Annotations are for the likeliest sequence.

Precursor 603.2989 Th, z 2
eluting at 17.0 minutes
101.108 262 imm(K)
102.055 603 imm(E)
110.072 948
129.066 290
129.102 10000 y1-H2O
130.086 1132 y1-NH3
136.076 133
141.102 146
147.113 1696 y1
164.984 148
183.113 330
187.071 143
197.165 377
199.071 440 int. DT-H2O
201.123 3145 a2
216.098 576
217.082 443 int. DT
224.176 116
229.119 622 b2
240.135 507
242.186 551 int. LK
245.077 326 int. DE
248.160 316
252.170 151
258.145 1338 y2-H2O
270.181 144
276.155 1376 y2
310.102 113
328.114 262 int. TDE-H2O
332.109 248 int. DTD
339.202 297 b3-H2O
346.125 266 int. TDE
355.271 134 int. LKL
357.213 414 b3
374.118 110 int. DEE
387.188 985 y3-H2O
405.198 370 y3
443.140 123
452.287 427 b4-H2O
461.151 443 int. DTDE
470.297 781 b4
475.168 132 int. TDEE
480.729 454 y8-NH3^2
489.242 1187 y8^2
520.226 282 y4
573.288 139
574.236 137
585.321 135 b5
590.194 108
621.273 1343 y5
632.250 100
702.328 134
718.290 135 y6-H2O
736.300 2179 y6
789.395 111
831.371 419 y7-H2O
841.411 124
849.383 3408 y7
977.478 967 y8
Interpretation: DLKLDTDEEK (very high, 99%)
Modified residues: none
Elemental formula: C50H84N12O22
Precursor mass error: +0.8 ppm
Backbone bonds with an ion: 8 of 9
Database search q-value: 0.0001
Source protein: Ribosomal oxygenase 2 (Riox2, Q8CD15)
Organism: Mus musculus
Residues the ladder does not order: D1-L2

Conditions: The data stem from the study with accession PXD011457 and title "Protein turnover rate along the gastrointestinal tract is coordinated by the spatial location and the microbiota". Sample organism: Mus musculus. Recorded for this sample: fraction: SAX fraction pH 3. Proteolysis: trypsin. Fragmentation by HCD.